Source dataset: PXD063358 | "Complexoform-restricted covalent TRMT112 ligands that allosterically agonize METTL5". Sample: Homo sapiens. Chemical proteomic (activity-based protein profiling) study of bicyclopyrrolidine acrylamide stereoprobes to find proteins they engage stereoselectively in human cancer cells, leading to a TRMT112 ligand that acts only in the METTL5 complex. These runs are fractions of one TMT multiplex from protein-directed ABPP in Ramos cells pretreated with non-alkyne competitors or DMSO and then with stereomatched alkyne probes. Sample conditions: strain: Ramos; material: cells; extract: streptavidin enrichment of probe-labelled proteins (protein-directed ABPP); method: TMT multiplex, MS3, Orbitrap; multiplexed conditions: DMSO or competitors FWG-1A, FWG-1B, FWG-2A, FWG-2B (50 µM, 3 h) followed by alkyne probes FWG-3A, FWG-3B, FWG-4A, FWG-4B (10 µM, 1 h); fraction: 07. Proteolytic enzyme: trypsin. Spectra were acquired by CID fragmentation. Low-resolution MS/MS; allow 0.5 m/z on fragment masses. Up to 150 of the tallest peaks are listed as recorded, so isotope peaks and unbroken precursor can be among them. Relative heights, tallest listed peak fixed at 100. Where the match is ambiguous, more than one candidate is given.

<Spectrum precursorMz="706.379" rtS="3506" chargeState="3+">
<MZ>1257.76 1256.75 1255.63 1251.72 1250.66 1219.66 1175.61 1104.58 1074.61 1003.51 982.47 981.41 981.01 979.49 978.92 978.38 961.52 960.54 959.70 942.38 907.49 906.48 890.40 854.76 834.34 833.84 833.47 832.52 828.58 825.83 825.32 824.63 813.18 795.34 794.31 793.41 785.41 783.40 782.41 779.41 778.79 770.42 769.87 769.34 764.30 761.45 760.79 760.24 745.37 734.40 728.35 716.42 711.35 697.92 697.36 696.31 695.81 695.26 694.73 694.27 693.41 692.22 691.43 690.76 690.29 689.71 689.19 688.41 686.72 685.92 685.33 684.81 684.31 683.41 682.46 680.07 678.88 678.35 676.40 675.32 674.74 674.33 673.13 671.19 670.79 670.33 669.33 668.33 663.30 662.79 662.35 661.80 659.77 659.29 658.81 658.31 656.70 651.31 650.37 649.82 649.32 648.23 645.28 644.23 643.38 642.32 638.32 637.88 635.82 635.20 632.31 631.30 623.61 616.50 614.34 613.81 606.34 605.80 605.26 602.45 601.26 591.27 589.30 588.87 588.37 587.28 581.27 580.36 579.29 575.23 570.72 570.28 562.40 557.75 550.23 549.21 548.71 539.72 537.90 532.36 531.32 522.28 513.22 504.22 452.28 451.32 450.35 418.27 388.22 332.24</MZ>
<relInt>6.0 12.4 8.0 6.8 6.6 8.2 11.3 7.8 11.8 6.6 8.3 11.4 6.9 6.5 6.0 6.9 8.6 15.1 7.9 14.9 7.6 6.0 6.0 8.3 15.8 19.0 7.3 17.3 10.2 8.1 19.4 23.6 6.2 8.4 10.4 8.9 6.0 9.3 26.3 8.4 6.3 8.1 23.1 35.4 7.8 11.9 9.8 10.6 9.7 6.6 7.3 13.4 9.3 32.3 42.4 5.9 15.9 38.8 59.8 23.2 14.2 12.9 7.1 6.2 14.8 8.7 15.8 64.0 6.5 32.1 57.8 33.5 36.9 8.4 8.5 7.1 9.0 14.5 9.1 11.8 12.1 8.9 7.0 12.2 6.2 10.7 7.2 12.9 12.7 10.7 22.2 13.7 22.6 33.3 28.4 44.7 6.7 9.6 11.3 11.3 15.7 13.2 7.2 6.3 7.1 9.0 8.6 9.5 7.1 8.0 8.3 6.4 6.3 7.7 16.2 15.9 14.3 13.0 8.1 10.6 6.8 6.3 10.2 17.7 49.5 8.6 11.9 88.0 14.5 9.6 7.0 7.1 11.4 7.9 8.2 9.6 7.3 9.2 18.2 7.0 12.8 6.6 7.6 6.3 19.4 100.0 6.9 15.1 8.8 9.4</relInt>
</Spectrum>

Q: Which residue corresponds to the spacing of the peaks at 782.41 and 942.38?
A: The step is 159.97; cysteine (C) with carbamidomethylation has residue mass 160.03 and matches it.

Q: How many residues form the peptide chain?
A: 13 amino acid residues.

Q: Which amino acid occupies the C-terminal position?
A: Lysine, written K.

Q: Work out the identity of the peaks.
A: 451.32 -> y1 | 580.36 -> y2 | 711.35 -> y3 | 782.41 -> y4 | 942.38 -> y5 | 522.28 -> y6^2 | 418.27 -> b1 | 531.32 -> b2 | 602.45 -> b3 | 832.52 -> b5 | 960.54 -> b6 | 1074.61 -> b7 | 537.90 -> b7^2 | 1175.61 -> b8 | 588.37 -> b8^2 | 668.33 -> b9^2 | 769.34 -> b11^2 | 579.29 -> y7^2 or b8-H2O^2 | 452.28 -> y1 13C | 581.27 -> y2 13C | 783.40 -> y4 13C | 833.47 -> b5 13C | 961.52 -> b6 13C

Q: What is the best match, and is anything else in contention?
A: [+304.2071]-IIATEQNTC[+57.0215]AMEK[+304.2071], probability 0.99

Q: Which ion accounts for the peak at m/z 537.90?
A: The ion b7^2 gives the peak at m/z 537.90; it corresponds to the first 7 residues (IIATEQN), charge 2+.

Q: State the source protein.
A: TPR and ankyrin repeat-containing protein 1 (TRANK1, O15050), residues 874 to 886.

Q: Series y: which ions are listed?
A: y1, y2, y3, y4, y5 and y6.

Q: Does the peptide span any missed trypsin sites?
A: None.